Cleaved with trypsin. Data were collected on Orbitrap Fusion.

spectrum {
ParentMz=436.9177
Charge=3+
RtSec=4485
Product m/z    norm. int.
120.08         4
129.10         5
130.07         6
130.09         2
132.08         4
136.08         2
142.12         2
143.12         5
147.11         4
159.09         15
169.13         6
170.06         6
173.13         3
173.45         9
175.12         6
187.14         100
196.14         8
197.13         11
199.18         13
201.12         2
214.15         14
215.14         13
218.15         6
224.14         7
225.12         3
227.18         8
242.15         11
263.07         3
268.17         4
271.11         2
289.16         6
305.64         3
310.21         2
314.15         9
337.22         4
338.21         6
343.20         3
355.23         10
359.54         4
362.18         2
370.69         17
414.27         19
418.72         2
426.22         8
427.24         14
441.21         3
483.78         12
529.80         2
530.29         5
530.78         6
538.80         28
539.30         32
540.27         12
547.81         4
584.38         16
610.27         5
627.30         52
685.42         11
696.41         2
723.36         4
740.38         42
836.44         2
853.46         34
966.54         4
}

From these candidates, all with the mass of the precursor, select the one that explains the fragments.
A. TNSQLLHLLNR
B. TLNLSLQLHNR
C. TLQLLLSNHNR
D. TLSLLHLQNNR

Answer C: TLQLLLSNHNR.

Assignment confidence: 99%
What each peak is: y1 at 175.12, y2 at 289.16, y3 at 426.22, y5 at 627.30, y5 2+ at 314.15, y6 at 740.38, y6 2+ at 370.69, y7 at 853.46, y7 2+ at 427.24, y8 at 966.54, y8 2+ at 483.78, y9 2+ at 547.81, b2 at 215.14, b3 at 343.20, y5-NH3 at 610.27, y5-NH3 2+ at 305.64, y6-NH3 at 723.36, y6-NH3 2+ at 362.18, y7-NH3 at 836.44, y7-NH3 2+ at 418.72, y9-H2O 2+ at 538.80, y9-NH3 2+ at 539.30, b2-H2O at 197.13, a2 at 187.14, internal-LS-CO at 173.13, internal-LL-CO at 199.18, internal-LS at 201.12, internal-LQ-CO at 214.15, internal-LL at 227.18, internal-LQ at 242.15, internal-LQL at 355.23